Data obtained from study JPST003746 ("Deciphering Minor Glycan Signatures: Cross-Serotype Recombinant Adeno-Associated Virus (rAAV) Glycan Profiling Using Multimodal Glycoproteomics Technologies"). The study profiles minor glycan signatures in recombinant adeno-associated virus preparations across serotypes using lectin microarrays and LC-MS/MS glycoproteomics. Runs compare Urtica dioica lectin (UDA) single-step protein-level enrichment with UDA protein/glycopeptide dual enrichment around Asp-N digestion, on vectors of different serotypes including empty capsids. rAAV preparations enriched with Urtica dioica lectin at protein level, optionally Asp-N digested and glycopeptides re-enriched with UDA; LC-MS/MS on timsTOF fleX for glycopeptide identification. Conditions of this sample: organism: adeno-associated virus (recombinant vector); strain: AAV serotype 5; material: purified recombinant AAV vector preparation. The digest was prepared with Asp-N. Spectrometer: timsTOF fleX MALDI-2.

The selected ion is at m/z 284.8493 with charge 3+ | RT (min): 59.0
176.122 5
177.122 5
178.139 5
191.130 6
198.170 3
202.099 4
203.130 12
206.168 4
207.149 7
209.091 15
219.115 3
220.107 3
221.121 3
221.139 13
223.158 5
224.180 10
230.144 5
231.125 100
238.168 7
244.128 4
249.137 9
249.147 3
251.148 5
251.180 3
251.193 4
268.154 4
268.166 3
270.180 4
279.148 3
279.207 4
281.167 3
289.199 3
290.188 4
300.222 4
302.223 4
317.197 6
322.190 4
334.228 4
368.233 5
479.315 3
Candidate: DKLKHLV (tentative)
Measured neutral mass: 851.526 Da
Ions assigned:
244.128  b(2)
368.233  y(3)